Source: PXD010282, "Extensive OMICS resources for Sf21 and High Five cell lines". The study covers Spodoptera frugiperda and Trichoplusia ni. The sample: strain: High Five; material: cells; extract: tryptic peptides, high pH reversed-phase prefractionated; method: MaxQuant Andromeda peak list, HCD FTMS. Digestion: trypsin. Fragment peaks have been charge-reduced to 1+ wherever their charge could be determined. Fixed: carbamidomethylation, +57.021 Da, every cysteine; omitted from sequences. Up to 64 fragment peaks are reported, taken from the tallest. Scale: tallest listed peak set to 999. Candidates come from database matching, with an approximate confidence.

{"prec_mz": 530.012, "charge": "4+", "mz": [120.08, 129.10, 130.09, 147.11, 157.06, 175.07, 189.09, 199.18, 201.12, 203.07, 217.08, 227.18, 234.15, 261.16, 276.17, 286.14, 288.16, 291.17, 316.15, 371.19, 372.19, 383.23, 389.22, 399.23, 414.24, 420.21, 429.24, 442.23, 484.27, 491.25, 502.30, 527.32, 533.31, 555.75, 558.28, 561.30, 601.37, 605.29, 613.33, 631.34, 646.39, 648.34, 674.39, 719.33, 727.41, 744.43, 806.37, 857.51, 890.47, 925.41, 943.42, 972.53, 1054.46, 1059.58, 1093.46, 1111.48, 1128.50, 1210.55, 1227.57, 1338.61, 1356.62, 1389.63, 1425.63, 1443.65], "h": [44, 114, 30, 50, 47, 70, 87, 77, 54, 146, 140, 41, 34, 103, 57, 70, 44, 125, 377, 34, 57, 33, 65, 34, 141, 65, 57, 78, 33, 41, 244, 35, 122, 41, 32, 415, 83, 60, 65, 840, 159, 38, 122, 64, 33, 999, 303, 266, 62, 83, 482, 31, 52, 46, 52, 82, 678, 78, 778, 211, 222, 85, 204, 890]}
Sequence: FKN[+0.9840]GLISEVGQHSNNAEGSK
Estimated confidence: fairly high, 95%
Mods: deamidation on N3
Chemical formula: C89H141N27O33
Backbone bonds with an ion: 15 of 19
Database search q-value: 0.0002
Measured neutral mass: 2116.019 Da
Interpreted peaks:
y1 +K 147.11
y2 +S 234.15
y3 +G 291.17
y4 +E 420.21
y5 +A 491.25
y6 +N 605.29
y7 +N 719.33
y8 +S 806.37
y9 +H 943.42
y11 +GQ 1128.50
y12 +V 1227.57
y13 +E 1356.62
y14 +S 1443.65
b2 +FK 276.17
b5 +N[+0.9840]GL 561.30
b6 +I 674.39
b8 +SE 890.47
y1-H2O 129.10
y1-NH3 130.09
y9-H2O 925.41
y10-NH3 1054.46
y11-NH3 1111.48
y11-H2O++ 555.75
y12-NH3 1210.55
y13-H2O 1338.61
y14-H2O 1425.63
a5 533.31
a6 646.39
internal-SE-CO 189.09
internal-LI-CO 199.18
internal-IS 201.12
internal-SE 217.08
internal-LI 227.18
internal-N[+0.9840]GL 286.14
internal-SEV 316.15
internal-N[+0.9840]GLI 399.23
internal-KN[+0.9840]GL 414.24
imm F 120.08